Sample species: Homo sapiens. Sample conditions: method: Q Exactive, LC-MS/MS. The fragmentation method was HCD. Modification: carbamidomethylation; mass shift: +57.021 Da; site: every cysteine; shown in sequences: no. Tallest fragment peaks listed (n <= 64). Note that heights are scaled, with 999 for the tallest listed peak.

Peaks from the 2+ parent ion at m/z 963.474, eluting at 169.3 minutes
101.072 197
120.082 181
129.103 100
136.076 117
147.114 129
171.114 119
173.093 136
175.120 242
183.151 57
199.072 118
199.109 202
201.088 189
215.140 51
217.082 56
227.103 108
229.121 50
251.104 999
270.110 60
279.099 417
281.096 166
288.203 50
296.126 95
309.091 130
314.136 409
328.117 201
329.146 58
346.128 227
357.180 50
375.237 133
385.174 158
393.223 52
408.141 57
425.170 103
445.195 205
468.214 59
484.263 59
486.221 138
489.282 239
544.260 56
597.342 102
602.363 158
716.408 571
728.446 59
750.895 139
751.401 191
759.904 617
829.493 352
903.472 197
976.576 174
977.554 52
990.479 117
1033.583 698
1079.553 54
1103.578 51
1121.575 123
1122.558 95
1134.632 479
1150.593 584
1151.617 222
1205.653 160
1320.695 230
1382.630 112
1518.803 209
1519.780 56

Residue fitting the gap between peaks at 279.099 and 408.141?
The two peaks differ by 129.042; this matches glutamate (E), residue mass 129.043.

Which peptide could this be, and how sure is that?
DYEPTDATGFININSLR (prob. 99%)

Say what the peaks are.
y1 at 175.120 | y2 at 288.203 | y3 at 375.237 | y4 at 489.282 | y5 at 602.363 | y6 at 716.408 | y7 at 829.493 | y9 at 1033.583 | y10 at 1134.632 | y11 at 1205.653 | y12 at 1320.695 | y14 at 1518.803 | y14^2 at 759.904 | b2 at 279.099 | b3 at 408.141 | y14-18^2 at 750.895 | a2 at 251.104 | int. PT-28 at 171.114 | int. AT at 173.093 | int. TD-18 at 199.072 | int. PT at 199.109 | int. TD at 217.082 | int. EP at 227.103 | int. PTD-18 at 296.126 | int. PTD at 314.136 | int. PTDA at 385.174 | int. PTDAT at 486.221 | F immonium at 120.082 | Y immonium at 136.076 | y14-18^2 M+1 at 751.401